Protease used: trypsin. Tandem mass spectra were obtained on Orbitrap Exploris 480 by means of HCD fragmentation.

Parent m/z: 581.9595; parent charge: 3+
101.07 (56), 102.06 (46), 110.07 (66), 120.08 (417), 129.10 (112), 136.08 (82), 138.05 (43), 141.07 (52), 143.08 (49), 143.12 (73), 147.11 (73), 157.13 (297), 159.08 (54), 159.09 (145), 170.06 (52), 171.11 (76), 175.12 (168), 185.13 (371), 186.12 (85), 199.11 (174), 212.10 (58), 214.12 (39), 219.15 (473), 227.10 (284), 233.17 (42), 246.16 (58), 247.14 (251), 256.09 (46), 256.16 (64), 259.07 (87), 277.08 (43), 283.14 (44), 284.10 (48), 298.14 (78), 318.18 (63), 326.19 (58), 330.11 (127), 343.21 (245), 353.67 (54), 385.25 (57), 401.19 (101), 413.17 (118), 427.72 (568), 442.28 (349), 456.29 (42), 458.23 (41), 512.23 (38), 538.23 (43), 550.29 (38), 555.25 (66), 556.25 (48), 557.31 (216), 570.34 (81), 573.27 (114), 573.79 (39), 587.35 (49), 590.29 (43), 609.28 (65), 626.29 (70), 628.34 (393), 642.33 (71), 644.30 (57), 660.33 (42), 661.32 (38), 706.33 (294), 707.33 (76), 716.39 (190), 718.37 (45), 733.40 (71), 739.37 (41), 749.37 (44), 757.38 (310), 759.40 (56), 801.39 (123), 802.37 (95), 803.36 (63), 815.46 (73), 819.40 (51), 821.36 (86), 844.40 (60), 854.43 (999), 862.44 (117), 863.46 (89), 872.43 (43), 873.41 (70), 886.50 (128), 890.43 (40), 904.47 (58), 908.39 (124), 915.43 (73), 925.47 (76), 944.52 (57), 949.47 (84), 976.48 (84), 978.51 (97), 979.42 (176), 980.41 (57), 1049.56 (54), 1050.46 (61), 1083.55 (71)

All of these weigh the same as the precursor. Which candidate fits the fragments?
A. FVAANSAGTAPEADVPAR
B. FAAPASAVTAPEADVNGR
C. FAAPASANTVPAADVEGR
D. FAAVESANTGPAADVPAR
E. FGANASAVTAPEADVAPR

(A)
For the b and y ions, the match counts are 18 for A, 2 for B, 2 for C, 6 for D and 12 for E.

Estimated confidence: almost certain
Fragment assignments: 175.12 y1, 246.16 y2, 343.21 y3, 442.28 y4, 557.31 y5, 628.34 y6, 757.38 y7, 854.43 y8, 427.72 y8 2+, 925.47 y9, 1083.55 y11, 749.37 y16 2+, 247.14 b2, 318.18 b3, 590.29 b6, 661.32 b7, 819.40 b9, 890.43 b10, 326.19 y3-NH3, 739.37 y7-H2O, 573.27 b6-NH3, 644.30 b7-NH3, 801.39 b9-H2O, 802.37 b9-NH3, 872.43 b10-H2O, 873.41 b10-NH3, 219.15 a2, 862.44 a10, 141.07 int(SA-H2O), 143.08 int(AA), 143.12 int(VA-CO), 159.08 int(SA), 171.11 int(VA), 199.11 int(PE-CO), 227.10 int(PE), 298.14 int(APE), 413.17 int(PEAD), 512.23 int(PEADV), 102.06 imm. E, 120.08 imm. F
Probably mixed in: LAASDPTM(+15.99)WR, 2+, precursor 582.28. Ions: 185.13 b2, 256.16 b3, 609.28 y4, 706.33 y5, 803.36 b8, 821.36 y6, 908.39 y7, 979.42 y8